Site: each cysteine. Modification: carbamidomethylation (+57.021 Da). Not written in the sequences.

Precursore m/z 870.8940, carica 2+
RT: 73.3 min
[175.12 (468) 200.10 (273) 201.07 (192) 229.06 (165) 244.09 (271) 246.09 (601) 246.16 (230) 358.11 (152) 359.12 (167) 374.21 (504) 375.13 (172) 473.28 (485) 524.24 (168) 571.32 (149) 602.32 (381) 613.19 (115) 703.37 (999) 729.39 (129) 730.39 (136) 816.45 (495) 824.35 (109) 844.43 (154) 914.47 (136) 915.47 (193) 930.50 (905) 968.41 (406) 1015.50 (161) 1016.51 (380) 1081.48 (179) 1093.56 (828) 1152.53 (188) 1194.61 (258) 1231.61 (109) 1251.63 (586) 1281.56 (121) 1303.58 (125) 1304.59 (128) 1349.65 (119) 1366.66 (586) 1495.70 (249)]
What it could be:
* MNEDGTYNLTEVQAR: firm, 99%
PTMs: none | Chemical formula: C71H113N21O28S | Monoisotopic mass: 1739.7785 Da | Mass error: -2.9 ppm | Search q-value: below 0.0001 | Protein: DNA gyrase subunit A (gyrA, Q5LRS4) | Measured neutral mass: 1739.773 Da | Order not fixed by the main ion series: M1-N2
Annotation: 175.12 = y1, 246.16 = y2, 374.21 = y3, 473.28 = y4, 602.32 = y5, 703.37 = y6, 816.45 = y7, 930.50 = y8, 1093.56 = y9, 1194.61 = y10, 1251.63 = y11, 1366.66 = y12, 1495.70 = y13, 246.09 = b2, 375.13 = b3, 229.06 = b2-NH3, 358.11 = b3-NH3, 200.10 = int QA, 244.09 = int NE, 359.12 = int NED

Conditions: The study covers Alteromonas macleodii and Ruegeria pomeroyi DSS-3. Experimental condition: strain: DSS-3; material: cells; medium: acetate. The sample was digested using trypsin. Acquisition instrument: Orbitrap Fusion.